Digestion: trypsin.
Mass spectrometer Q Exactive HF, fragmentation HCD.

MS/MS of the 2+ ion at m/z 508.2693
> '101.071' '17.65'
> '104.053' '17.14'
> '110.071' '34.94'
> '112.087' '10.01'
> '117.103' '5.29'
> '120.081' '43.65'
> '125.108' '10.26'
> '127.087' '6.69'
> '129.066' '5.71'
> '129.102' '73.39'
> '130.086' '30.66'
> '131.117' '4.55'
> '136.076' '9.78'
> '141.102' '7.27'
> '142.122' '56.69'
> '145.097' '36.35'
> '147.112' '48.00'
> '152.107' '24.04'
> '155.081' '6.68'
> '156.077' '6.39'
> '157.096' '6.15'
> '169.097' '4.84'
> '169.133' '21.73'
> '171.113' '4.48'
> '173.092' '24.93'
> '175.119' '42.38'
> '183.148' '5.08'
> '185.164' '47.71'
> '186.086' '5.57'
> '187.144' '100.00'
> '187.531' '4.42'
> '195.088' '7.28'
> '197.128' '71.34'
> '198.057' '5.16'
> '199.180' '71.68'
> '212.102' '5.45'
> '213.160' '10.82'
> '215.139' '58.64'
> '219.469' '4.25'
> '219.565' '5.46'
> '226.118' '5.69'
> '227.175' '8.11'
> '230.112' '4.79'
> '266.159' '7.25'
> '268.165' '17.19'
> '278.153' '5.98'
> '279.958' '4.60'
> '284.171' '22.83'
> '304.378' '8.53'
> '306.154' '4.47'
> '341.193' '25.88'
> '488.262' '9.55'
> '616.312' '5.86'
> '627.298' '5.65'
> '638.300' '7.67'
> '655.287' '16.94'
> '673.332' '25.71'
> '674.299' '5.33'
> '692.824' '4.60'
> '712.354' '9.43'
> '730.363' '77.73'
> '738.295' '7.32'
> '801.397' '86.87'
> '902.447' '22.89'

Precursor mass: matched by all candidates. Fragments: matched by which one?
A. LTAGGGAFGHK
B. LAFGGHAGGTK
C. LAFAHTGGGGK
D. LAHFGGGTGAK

A, namely LTAGGGAFGHK. In terms of matched b and y ions, the counts are 10 for A, 2 for B, 2 for C and 2 for D.

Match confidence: 0.99
What each peak is:
187.144	a2
801.397	y9
730.363	y8
129.102	y1-H2O
197.128	b2-H2O
215.139	b2
147.112	y1
120.081	imm(F)
145.097	int TA-CO
110.071	imm(H)
130.086	y1-NH3
341.193	y3
673.332	y7
173.092	int TA
902.447	y10
284.171	y2
101.071	int AG-CO
268.165	b3-H2O
488.262	y4
195.088	int GH
266.159	y2-H2O
155.081	int TA-H2O
616.312	y6
129.066	int AG
186.086	int AGG
212.102	int TAG-H2O
230.112	int TAG